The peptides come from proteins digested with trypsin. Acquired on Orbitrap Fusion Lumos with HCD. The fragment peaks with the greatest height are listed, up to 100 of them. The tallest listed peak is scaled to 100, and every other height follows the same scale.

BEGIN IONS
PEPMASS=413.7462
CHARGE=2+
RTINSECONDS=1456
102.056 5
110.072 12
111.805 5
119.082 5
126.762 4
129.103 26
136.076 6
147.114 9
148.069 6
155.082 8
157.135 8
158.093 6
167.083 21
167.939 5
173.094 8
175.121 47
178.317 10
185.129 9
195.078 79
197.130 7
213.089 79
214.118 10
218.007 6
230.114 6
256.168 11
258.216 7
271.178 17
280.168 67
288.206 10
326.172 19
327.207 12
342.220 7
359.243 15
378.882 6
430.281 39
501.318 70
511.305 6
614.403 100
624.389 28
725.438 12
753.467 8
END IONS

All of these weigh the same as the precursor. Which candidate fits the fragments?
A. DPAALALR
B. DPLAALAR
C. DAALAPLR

The answer is B, DPLAALAR. Count the b and y ions that match: 5 for A, 7 for B and 2 for C.

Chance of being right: 95%
Ion assignments: 157.135 [internal LA-CO]; 158.093 [y1-NH3]; 175.121 [y1]; 185.129 [internal LA]; 195.078 [b2-H2O]; 213.089 [b2]; 256.168 [internal LAA]; 326.172 [b3]; 327.207 [internal AALA]; 342.220 [y3-NH3]; 359.243 [y3]; 430.281 [y4]; 501.318 [y5]; 614.403 [y6]